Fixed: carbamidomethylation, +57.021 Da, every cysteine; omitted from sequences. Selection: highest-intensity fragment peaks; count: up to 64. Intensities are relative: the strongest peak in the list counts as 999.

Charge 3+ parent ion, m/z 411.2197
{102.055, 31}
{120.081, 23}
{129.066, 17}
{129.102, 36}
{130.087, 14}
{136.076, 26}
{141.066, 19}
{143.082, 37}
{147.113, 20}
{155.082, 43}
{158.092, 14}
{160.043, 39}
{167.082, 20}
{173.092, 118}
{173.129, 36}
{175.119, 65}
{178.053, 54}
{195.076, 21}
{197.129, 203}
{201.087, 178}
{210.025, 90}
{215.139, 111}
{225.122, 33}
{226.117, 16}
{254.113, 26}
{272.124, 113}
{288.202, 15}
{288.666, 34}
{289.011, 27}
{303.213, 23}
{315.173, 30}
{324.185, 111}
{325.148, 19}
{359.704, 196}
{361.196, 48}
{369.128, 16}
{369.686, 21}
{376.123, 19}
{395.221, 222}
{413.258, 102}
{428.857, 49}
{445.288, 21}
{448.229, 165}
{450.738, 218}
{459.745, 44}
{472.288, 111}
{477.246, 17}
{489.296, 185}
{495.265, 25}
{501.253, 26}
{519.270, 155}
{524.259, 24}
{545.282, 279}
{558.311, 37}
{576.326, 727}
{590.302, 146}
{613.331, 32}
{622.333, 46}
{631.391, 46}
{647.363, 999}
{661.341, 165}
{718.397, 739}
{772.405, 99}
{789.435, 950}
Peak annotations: {"147.113": "y1 +K", "303.213": "y2 +R", "489.296": "y3 +W", "576.326": "y4 +S", "288.666": "y4++", "647.363": "y5 +A", "324.185": "y5++", "718.397": "y6 +A", "359.704": "y6++", "789.435": "y7 +A", "395.221": "y7++", "459.745": "y8++ +E", "495.265": "y9++ +A", "129.102": "y1-H2O", "130.087": "y1-NH3", "558.311": "y4-H2O", "772.405": "y7-NH3", "450.738": "y8-H2O++", "225.122": "b2-H2O", "102.055": "a1", "215.139": "a2", "143.082": "internal AA", "173.092": "internal AE-CO", "201.087": "internal AE", "254.113": "internal AEA-H2O", "272.124": "internal AEA"}
Leading candidate: ELAEAAASWRK - almost certain, 99%
PTMs: none
Mass error: +1.3 ppm
Matched intensity: 70%
Source protein: Alpha-1,3/1,6-mannosyltransferase ALG2 (CHLRE_02g095147v5, A0A2K3E1V4)
Protein's organism: Chlamydomonas reinhardtii
Observed mass: 1230.637 Da
Order not fixed by the main ion series: E1-L2

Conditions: Sample: Chlamydomonas reinhardtii. Experimental condition: material: isolated lipid droplets; treatment: nitrogen starvation; genotype: abhd1-2 knockout. Proteins were subjected to digestion with trypsin. Run on Q Exactive HF.